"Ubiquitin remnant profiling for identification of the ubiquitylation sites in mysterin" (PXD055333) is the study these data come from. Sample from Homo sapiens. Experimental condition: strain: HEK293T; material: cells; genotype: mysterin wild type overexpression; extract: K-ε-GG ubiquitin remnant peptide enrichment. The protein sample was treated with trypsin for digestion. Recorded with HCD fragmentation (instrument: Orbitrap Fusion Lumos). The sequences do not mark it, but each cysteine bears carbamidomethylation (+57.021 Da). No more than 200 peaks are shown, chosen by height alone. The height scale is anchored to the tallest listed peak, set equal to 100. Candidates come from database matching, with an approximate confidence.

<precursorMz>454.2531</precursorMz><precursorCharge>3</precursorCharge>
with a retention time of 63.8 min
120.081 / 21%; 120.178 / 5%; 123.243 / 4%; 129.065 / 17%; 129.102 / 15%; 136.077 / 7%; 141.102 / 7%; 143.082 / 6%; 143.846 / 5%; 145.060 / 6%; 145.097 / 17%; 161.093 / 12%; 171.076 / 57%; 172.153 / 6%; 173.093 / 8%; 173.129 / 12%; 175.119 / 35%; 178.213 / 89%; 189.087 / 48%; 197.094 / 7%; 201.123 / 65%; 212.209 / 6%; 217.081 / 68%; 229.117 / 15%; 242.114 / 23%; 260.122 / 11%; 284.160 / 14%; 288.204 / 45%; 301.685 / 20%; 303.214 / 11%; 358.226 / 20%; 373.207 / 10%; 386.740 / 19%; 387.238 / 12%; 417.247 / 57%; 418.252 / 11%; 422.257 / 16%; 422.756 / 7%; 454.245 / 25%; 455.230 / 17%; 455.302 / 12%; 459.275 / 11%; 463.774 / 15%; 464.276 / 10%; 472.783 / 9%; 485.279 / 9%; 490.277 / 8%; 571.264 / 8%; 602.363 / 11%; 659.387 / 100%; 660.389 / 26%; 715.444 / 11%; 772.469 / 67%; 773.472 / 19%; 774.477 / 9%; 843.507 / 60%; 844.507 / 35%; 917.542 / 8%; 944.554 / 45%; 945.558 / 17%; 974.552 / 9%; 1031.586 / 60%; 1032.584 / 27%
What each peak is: 145.097 is int TA-CO, 173.093 is int TA, 173.129 is int IS-CO, 175.119 is y1, 189.087 is a2, 201.123 is int IS, 217.081 is b2, 229.117 is int DI, 242.114 is int STA-H2O, 260.122 is int STA, 288.204 is y2, 373.207 is int ISTA, 386.740 is y5^2, 387.238 is y5^2 isotope, 417.247 is y3, 418.252 is y3 isotope, 422.257 is y6^2, 422.756 is y6^2 isotope, 463.774 is y7-H2O^2, 464.276 is y7-H2O^2 isotope, 472.783 is y7^2, 659.387 is y4, 660.389 is y4 isotope, 772.469 is y5, 773.472 is y5 isotope, 774.477 is y5 2nd isotope, 843.507 is y6, 844.507 is y6 isotope, 944.554 is y7, 945.558 is y7 isotope, 1031.586 is y8, 1032.584 is y8 isotope
Rank 1: TDISTALK(+114.04)EIR (firm)
Chemical formula: C57H101N17O21 | Calculated monoisotopic mass: 1359.7358 Da | Intensity explained: 68% | Bonds covered: 9 of 10 | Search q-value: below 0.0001 | Source protein: Neurofilament medium polypeptide (NEFM, P07197) | Position in protein: 264-274 | Organism: Homo sapiens | Observed mass: 1359.737 Da | Residues the ladder does not order: T1-D2